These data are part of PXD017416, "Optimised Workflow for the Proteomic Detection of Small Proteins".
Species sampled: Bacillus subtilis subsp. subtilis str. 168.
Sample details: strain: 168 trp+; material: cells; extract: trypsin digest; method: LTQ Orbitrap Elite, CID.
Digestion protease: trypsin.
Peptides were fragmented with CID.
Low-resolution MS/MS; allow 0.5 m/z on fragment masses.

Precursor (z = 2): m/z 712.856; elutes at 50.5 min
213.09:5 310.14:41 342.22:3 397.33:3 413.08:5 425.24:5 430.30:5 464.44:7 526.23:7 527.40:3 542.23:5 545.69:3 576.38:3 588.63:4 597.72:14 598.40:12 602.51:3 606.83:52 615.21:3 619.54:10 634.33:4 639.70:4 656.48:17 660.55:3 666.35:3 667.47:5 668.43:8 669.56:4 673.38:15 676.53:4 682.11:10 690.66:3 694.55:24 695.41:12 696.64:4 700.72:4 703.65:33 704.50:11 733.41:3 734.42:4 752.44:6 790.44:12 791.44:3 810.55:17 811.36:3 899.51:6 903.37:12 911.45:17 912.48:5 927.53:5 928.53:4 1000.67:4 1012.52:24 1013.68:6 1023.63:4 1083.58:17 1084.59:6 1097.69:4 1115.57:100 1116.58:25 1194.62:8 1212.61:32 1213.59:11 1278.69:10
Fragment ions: {"b10": 1115.57, "y10^2": 606.83, "y2": 310.14, "p-H2O^2": 703.65, "y10": 1212.61, "b10 iso1": 1116.58, "y8": 1012.52, "y6": 810.55, "y7": 911.45, "y9": 1083.58, "y11^2": 656.48, "y5": 673.38, "y10 iso1": 1213.59, "b11": 1278.69, "y10-H2O": 1194.62, "y4": 526.23, "b8": 899.51, "y8 iso1": 1013.68, "b7": 752.44, "y9 iso1": 1084.59, "b2": 213.09, "y3": 425.24, "y7 iso1": 912.48, "b10-H2O": 1097.69, "b7-H2O": 734.42, "b9": 1000.67, "b3": 342.22, "y6 iso1": 811.36, "y4 iso1": 527.40}
Rank 1: IVEATTHFTDYK
Reliability: 0.99
Alternative assignments: nothing close
Mods: none | Calculated monoisotopic mass: 1423.6983 Da | Explained intensity: 68% | Cleavages seen: 11 of 11 | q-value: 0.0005 | Measured neutral mass: 1423.697 Da | Residues the ladder does not order: none